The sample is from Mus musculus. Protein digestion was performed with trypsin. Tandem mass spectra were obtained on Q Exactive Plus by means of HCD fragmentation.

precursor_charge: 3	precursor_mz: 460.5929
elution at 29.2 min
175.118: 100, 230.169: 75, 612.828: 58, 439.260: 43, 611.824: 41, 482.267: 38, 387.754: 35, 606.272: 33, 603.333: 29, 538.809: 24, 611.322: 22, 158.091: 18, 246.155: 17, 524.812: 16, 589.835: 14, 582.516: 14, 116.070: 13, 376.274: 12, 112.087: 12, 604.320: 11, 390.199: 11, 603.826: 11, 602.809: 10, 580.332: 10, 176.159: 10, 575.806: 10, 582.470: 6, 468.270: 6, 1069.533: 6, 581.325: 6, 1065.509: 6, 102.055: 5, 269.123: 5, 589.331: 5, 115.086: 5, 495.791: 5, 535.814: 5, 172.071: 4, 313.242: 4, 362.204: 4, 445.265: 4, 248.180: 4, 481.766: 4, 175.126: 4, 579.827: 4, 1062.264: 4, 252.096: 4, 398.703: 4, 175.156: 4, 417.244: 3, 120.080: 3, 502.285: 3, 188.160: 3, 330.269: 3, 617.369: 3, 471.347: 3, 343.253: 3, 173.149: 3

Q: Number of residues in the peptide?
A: Residues: 7.

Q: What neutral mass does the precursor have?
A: 1378.757 Da, the result of (m/z minus 1.00728) times 3.

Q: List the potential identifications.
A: (tmt)-C(cam)TDK(tmt)LER
Match probability: 0.99

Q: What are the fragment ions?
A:
mz,ion
175.118,y(1)
417.244,y(3)
387.754,y(4)++
445.265,y(5)++
495.791,y(6)++
390.199,b(1)
606.272,b(3)
482.267,b(4)++
538.809,b(5)++
603.333,b(6)++
158.091,y(1)-NH3
362.204,a(1)
102.055,imm(E)
112.087,imm(R-NH3)
230.169,intact tag

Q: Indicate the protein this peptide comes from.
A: DnaJ heat shock protein family (Hsp40) member C13 (Dnajc13, D4AFX7), residues 909 to 915.

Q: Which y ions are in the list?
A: y1, y3, y4, y5 and y6.